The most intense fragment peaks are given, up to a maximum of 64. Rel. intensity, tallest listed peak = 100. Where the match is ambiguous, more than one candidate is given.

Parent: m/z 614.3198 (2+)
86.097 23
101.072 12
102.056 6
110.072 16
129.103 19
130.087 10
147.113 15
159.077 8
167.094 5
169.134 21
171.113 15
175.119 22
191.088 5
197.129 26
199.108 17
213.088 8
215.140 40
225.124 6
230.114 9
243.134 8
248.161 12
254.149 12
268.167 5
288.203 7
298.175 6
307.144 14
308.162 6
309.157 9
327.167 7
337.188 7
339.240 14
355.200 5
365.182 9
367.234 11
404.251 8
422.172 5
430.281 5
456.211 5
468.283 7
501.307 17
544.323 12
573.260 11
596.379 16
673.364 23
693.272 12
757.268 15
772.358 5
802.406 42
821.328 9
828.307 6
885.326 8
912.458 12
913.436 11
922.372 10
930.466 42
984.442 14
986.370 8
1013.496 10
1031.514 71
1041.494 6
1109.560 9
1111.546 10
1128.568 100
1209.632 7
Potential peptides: {"VPTQEENAALR": 0.99}
Modified residues: none
Molecular formula: C51H86N16O19
Cleavages seen: 9 of 10
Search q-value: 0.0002
Neutral mass: 1226.625 Da
Residues whose order the peaks leave open: none
Fragment ions: {"86.097": "immonium L/I", "101.072": "immonium Q", "102.056": "immonium E", "169.134": "a2", "171.113": "internal PT-CO", "175.119": "y1", "197.129": "b2", "199.108": "internal PT", "230.114": "internal TQ", "288.203": "y2", "298.175": "b3", "309.157": "internal PTQ-H2O", "327.167": "internal PTQ", "337.188": "y6(2+)", "430.281": "y4", "456.211": "internal PTQE", "544.323": "y5", "673.364": "y6", "802.406": "y7", "912.458": "y8-H2O", "913.436": "y8-NH3", "930.466": "y8", "1013.496": "y9-H2O", "1031.514": "y9", "1111.546": "y10-NH3", "1128.568": "y10"}

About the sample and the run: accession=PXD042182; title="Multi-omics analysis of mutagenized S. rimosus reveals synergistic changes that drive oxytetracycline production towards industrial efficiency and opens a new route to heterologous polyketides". The sample was obtained from Streptomyces rimosus subsp. rimosus. Recorded for this sample: material: cells. Digested with trypsin. The instrument used was Q Exactive HF. Where isotope peaks gave a fragment's charge, it was converted to its singly charged m/z.